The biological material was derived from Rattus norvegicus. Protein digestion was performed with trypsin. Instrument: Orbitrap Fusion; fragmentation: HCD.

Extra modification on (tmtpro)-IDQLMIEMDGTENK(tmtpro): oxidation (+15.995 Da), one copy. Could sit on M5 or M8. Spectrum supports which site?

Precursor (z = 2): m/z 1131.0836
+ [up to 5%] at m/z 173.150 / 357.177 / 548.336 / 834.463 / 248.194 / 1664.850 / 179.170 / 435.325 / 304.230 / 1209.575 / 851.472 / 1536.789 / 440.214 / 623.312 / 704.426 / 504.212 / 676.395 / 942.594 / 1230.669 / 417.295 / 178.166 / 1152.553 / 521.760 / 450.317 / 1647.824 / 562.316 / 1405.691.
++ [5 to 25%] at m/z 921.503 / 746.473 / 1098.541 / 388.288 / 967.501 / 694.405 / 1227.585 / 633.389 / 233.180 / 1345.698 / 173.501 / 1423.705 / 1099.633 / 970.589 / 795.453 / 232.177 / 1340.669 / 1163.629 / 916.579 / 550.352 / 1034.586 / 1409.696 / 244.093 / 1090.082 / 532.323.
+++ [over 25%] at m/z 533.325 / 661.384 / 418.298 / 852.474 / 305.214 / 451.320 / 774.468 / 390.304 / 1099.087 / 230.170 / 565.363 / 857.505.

Answer: M5 ((tmtpro)-IDQLM(ox)IEMDGTENK(tmtpro)). b_5 at 921.503, y_7 at 1098.541 and y_8 at 1227.585 can be explained by M5 but not by M8.

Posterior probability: 99%
Peak identities:
  451.32 y_1 +K(tmtpro)
  565.36 y_2 +N
  694.41 y_3 +E
  795.45 y_4 +T
  852.47 y_5 +G
  967.50 y_6 +D
  1098.54 y_7 +M
  1227.59 y_8 +E
  1340.67 y_9 +I
  418.30 b_1 +(tmtpro)-I
  533.33 b_2 +D
  661.38 b_3 +Q
  774.47 b_4 +L
  921.50 b_5 +M(ox)
  1034.59 b_6 +I
  1163.63 b_7 +E
  1409.70 b_9 +MD
  548.34 y_2-NH3
  676.40 y_3-H2O
  834.46 y_5-H2O
  1209.58 y_8-H2O
  1423.71 y_10-CH4SO
  1536.79 y_11-CH4SO
  1664.85 y_12-CH4SO
  857.51 b_5-CH4SO
  970.59 b_6-CH4SO
  1099.63 b_7-CH4SO
  1230.67 b_8-CH4SO
  1345.70 b_9-CH4SO
  390.30 a_1
  633.39 a_3
  746.47 a_4
  1099.09 parent-CH4SO 2+
  244.09 int(DQ)
  357.18 int(DQL)
  504.21 int(DQLM(ox))
  305.21 tag ion